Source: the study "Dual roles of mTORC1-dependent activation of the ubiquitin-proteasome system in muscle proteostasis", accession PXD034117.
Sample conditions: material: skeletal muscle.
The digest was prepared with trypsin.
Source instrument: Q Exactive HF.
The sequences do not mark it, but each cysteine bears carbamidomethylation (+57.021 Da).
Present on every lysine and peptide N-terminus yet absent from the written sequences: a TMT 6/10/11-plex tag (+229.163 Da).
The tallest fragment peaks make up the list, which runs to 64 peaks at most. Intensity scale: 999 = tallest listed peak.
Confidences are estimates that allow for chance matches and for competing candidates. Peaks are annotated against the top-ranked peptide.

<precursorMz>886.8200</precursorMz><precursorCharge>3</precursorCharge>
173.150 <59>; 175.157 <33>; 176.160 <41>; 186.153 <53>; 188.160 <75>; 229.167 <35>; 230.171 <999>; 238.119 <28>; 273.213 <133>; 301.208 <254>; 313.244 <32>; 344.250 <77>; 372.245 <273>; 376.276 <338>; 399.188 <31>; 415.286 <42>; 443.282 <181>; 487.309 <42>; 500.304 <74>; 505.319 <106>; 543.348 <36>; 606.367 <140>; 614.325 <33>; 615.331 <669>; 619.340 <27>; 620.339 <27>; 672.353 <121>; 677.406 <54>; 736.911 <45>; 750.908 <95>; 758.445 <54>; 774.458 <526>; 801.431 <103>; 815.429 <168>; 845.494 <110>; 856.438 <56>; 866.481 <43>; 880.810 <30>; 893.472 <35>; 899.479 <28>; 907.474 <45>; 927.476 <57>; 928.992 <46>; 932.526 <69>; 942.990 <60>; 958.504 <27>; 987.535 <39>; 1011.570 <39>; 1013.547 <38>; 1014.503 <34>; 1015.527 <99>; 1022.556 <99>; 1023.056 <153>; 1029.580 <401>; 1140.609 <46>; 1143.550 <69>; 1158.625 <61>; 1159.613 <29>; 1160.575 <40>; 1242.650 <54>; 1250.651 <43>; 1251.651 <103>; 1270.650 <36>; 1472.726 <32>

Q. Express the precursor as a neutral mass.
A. 2657.438 Da, which is the difference m/z − 1.00728 multiplied by 3.

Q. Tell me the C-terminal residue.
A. That is lysine (K).

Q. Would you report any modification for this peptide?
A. Modifications to report: none.

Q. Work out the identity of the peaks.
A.
376.276	y1
505.319	y2
606.367	y3
677.406	y4
774.458	y5
845.494	y6
932.526	y7
1029.580	y8
1158.625	y9
758.445	y10++
866.481	y12++
1022.556	y16++
301.208	b1
372.245	b2
443.282	b3
500.304	b4
615.331	b5
672.353	b6
856.438	b8
927.476	b9
1014.503	b10
1143.550	b11
750.908	b12++
815.429	b13++
907.474	b15++
942.990	b16++
487.309	y2-H2O
1011.570	y8-H2O
1140.609	y9-H2O
1013.547	y16-H2O++
273.213	a1
344.250	a2
415.286	a3
899.479	a9
880.810	p-H2O+++
399.188	int. PATE
230.171	intact tag
1023.056	y16++ iso1

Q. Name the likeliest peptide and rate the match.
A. AAAGDGPSASEKEPSAPATEK, probability 90%